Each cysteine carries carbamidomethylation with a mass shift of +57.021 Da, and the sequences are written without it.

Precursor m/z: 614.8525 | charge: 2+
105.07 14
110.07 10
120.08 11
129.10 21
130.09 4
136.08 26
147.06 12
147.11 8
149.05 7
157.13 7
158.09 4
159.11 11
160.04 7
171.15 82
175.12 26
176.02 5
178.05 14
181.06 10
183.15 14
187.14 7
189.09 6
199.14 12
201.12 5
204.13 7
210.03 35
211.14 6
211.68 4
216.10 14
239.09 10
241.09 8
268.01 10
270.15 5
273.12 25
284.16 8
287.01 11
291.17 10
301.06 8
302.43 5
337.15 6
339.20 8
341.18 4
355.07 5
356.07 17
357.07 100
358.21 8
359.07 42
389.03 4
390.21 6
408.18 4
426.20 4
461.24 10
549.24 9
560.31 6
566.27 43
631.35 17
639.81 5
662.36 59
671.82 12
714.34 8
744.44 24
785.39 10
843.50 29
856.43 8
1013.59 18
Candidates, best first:
1. SQGLVLAVAGTGR | confident, 99%
Precursor mass error: -2.5 ppm; Cleavages seen: 9 of 12; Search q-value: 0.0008; Neutral mass: 1227.690 Da; Residues whose order the peaks leave open: S1-Q2, G10-G12
Ions assigned:
| m/z | ion |
|---|---|
| 158.09 | y1-17 |
| 175.12 | y1 |
| 216.10 | b2 |
| 273.12 | b3 |
| 390.21 | y4 |
| 461.24 | y5 |
| 560.31 | y6 |
| 631.35 | y7 |
| 744.44 | y8 |
| 843.50 | y9 |
| 1013.59 | y11 |

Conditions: For digestion, trypsin was used. The mass spectrometer used for acquisition was Orbitrap Fusion. Peaks come from MaxQuant's processed lists, in which most multiply charged fragments are given as 1+.